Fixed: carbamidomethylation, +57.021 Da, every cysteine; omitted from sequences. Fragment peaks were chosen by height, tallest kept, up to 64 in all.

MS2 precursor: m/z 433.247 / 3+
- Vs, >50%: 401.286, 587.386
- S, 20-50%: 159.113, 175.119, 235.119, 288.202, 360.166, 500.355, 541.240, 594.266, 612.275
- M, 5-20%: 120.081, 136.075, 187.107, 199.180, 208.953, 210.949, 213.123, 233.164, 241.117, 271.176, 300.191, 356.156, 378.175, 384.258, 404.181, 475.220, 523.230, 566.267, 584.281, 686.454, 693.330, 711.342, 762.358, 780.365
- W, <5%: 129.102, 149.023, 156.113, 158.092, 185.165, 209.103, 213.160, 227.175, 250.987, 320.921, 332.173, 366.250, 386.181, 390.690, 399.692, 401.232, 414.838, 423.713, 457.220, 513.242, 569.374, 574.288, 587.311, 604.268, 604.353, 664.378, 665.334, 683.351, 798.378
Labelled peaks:
y(1): 175.119
y(2): 288.202
y(3): 401.286
y(4): 500.355
y(5): 587.386
y(6): 686.454
b(2): 235.119
b(3): 378.175
b(4): 541.240
b(5): 612.275
b(6): 711.342
b(7): 798.378
b(7)^2+: 399.692
y(1)-NH3: 158.092
y(2)-NH3: 271.176
y(3)-NH3: 384.258
y(5)-H2O: 569.374
b(3)-H2O: 360.166
b(4)-H2O: 523.230
b(5)-H2O: 594.266
b(6)-H2O: 693.330
b(7)-H2O: 780.365
b(7)-H2O^2+: 390.690
a(4): 513.242
a(5): 584.281
a(6): 683.351
int. VS-CO: 159.113
int. VL-CO: 185.165
int. VS: 187.107
int. LL-CO: 199.180
int. PE[Methyl]-CO: 213.123
int. VL: 213.160
int. LL: 227.175
int. PE[Methyl]: 241.117
int. SVL: 300.191
int. PE[Methyl]Y: 404.181
int. PE[Methyl]YA: 475.220
int. PE[Methyl]YAV: 574.288
immonium Y: 136.075
Peptide: HPE[Methyl]YAVSVLLR
Probability: 90%
Molecular formula: C60H96N16O16 | Calculated mass: 1296.7190 Da | Explained intensity: 87% | Bond coverage: 9 of 10 | Order not fixed by the main ion series: H1-P2

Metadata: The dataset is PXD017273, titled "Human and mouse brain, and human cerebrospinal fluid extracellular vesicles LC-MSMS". The study covers Homo sapiens and Mus musculus. Conditions of this sample: material: cerebrospinal fluid extracellular vesicles; extract: phosphatidylserine affinity capture (MagCapture), in-gel digestion. Digested with trypsin. Tandem mass spectra were obtained on Q Exactive HF by means of HCD fragmentation.